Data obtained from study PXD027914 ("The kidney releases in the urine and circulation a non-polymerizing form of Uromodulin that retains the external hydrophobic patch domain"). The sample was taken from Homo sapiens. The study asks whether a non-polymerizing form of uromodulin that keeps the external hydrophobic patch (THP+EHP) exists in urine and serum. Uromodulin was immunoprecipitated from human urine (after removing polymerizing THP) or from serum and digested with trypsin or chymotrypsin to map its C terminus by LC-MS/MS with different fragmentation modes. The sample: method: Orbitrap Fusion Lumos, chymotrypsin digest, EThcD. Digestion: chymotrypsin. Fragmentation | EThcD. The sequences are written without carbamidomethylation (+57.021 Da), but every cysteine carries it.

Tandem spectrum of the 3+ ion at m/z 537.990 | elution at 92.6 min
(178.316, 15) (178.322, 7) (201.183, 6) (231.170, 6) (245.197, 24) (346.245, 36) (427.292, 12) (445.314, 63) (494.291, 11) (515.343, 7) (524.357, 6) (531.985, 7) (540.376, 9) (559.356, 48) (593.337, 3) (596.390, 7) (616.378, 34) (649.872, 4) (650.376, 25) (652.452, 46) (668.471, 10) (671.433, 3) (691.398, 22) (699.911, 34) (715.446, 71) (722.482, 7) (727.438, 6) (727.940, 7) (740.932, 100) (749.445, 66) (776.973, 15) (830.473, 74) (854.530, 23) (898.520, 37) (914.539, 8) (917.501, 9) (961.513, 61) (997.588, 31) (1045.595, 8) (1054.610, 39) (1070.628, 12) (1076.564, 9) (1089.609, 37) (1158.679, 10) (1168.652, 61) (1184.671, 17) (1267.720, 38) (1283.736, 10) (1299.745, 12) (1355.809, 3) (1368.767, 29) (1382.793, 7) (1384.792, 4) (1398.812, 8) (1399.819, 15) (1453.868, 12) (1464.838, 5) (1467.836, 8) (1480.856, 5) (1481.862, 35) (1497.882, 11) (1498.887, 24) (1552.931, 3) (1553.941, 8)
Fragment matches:
- y2, 231.170
- y4, 427.292
- y5, 540.376
- y6, 668.471
- y8, 914.539
- y10, 1070.628
- y11, 1184.671
- y12, 1283.736
- y13, 1384.792
- z5, 524.357
- z6, 652.452
- z8, 898.520
- z9, 997.588
- z10, 1054.610
- z11, 1168.652
- z12, 1267.720
- z13, 1368.767
- z14, 1467.836
- b11^2+, 593.337
- b13^2+, 691.398
- b14, 1480.856
- b14^2+, 740.932
- c2, 245.197
- c3, 346.245
- c4, 445.314
- c5, 559.356
- c6, 616.378
- c7, 715.446
- c8, 830.473
- c9, 961.513
- c10, 1089.609
- c12, 1299.745
- c12^2+, 650.376
- c13, 1398.812
- c13^2+, 699.911
- c14, 1497.882
- c14^2+, 749.445
- p-18^3+, 531.985
Matches:
1) KVTVNGVDMKLPVVL (prob. 99%)
Modified residues: none; Elemental formula: C73H130N18O20S; Calculated mass: 1610.9429 Da; Share of listed intensity explained: 81%; Protein match: IgGFc-binding protein (FCGBP, Q9Y6R7); Measured neutral mass: 1610.948 Da